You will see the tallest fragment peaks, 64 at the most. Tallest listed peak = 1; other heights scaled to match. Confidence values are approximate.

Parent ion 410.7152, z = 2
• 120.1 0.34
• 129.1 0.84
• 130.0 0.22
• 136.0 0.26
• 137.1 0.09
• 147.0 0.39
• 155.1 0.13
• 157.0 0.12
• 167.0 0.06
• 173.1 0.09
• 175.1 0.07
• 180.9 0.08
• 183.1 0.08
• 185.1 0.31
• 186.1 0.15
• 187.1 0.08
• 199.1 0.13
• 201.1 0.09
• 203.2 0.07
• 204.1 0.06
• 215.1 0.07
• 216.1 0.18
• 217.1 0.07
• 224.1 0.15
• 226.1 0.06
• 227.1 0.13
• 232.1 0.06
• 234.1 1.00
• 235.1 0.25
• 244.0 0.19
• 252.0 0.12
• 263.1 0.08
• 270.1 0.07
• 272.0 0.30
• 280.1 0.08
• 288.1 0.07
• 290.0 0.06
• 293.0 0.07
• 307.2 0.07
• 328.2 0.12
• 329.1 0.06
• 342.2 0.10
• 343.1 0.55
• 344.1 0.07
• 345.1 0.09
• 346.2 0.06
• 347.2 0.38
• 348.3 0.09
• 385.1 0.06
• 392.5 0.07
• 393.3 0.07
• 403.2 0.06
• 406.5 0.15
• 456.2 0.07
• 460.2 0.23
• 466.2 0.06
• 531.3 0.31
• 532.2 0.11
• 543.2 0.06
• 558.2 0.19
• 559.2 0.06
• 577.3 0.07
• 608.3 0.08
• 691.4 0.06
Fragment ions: 147.0 = y1 | 234.1 = y2 | 347.2 = y3 | 460.2 = y4 | 531.3 = y5 | 691.4 = y6 | 290.0 = b2 | 129.1 = y1-18 | 216.1 = y2-18 | 272.0 = b2-18 | 343.1 = b3-18 | 456.2 = b4-18 | 532.2 = y5 iso1
Possible peptides:
* EC[+57.0215]ALISK (very strong, 99%)
Modified residues: carbamidomethylation on C2; Intensity explained: 45%; Bond coverage: 6 of 6; Taxon: Saccharomyces cerevisiae; Measured neutral mass: 819.416 Da; Order not fixed by the main ion series: none

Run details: Derived from Saccharomyces cerevisiae. Recorded for this sample: material: chromatin fraction. Cleaved with trypsin. Mass spectrometer Orbitrap Fusion, fragmentation HCD. Fragment m/z values are accurate only to about 0.5.